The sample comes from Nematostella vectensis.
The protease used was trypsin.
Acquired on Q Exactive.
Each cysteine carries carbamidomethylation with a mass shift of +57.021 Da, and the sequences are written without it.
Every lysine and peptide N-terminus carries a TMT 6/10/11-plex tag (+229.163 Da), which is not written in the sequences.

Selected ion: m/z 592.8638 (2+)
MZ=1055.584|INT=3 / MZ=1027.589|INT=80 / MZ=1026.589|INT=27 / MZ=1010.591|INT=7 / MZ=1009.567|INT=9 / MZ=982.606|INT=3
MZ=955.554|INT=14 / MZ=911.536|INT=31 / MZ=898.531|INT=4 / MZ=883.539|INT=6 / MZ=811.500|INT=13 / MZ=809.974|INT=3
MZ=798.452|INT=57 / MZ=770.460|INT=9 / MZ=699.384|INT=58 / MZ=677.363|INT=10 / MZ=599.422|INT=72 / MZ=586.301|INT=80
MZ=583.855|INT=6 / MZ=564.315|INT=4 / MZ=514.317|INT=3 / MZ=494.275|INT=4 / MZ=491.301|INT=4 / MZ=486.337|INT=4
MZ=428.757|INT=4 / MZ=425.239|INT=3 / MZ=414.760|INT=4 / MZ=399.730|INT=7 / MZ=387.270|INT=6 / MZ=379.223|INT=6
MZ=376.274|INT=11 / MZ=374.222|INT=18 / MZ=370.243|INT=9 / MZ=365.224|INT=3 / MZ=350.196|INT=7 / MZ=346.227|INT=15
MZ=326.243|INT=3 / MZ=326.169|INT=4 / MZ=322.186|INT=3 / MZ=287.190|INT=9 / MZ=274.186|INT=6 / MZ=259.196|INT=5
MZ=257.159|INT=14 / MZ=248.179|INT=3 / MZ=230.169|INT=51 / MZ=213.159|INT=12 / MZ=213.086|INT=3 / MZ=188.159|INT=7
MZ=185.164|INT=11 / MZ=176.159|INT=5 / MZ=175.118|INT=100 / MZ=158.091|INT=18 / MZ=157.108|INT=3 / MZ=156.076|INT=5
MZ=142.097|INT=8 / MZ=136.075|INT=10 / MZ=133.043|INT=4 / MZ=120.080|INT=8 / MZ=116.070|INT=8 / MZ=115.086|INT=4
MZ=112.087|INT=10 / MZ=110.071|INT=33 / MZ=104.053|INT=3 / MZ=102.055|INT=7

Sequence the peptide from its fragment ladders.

The neutral mass of the precursor (m/z 592.8638, 2+) is 1183.713 Da.

Take water plus a proton (19.018) as the start and read the y series from the C-terminus:
y1 175.118: +156.100 = R
y2 274.186: +99.068 = V
y3 387.270: +113.084 = L/I
y4 486.337: +99.067 = V
y5 599.422: +113.085 = L/I
y7 811.500: +212.078 = a gap (could be D + P, in either order)
y8 898.531: +87.031 = S
From the end of the y ladder to the whole peptide (MH+): 286.19 = G with the terminal +229.16

Stepping through the b ions from the N-terminus, beginning from a proton (1.007):
b1 287.190: +286.183 = G with the terminal +229.16
b2 374.222: +87.032 = S
b4 586.301: +212.079 = a gap (could be D + P, in either order)
b5 699.384: +113.083 = L/I
b6 798.452: +99.068 = V
b7 911.536: +113.084 = L/I
Interval from the last b ion to the full peptide (MH+ less H2O): 255.17 = a gap (could be R + V, in either order)

From these steps alone: GS<gap 212.079>LVLVR. I and L are not distinguished.

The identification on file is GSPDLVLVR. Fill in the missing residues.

212.079: PD, 212.080 by calculation
Total: 1183.713 Da calculated, 1183.713 Da from the precursor.

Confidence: near certain, 99%
Ion assignments: 112.087 (Imm-R-17); 157.108 (y1-18); 158.091 (y1-17); 175.118 (y1); 185.164 (int. LV-28); 213.086 (int. PD); 213.159 (int. LV); 230.169 (tag ion); 257.159 (y2-17); 259.196 (a1); 274.186 (y2); 287.190 (b1); 326.169 (int. PDL); 326.243 (int. LVL); 346.227 (a2); 370.243 (y3-17); 374.222 (b2); 387.270 (y3); 425.239 (int. PDLV); 486.337 (y4); 583.855 (precursor-18^2); 586.301 (b4); 599.422 (y5); 699.384 (b5); 770.460 (a6); 798.452 (b6); 811.500 (y7); 883.539 (a7); 898.531 (y8); 911.536 (b7)